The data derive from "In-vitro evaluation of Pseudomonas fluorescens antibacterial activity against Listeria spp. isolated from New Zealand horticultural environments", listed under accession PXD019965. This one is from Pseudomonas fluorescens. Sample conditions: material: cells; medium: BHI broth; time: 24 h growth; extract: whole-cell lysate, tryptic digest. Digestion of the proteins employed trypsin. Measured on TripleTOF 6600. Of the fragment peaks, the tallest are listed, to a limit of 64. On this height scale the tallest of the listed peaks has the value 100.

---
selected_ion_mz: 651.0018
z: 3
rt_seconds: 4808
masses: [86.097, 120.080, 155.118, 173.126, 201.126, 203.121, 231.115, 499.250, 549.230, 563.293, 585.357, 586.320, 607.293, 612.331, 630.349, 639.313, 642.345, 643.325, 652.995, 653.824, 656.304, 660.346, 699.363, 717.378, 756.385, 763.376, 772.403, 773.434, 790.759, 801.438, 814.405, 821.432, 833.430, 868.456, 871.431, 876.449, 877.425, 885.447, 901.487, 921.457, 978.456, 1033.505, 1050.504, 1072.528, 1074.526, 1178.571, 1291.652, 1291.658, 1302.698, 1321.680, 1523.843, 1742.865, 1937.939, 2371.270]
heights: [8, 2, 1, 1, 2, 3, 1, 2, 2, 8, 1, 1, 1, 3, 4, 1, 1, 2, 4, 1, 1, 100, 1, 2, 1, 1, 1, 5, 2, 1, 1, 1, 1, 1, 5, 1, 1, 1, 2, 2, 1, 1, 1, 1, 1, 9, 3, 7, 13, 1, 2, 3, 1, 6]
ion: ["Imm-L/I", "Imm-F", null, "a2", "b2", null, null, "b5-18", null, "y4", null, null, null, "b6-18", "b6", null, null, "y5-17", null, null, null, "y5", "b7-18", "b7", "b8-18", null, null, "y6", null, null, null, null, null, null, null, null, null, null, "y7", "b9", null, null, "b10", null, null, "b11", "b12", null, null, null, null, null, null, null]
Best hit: SLNTTISGFEQLPPQYR
ID confidence: 99%
Mods: none
Molecular formula: C87H135N23O28
Monoisotopic mass: 1949.9847 Da
Precursor error: -0.6 ppm
Bond coverage: 8 of 16
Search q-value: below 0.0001
Residues the ladder does not order: S1-L2, N3-I6, G8-F9, P14-R17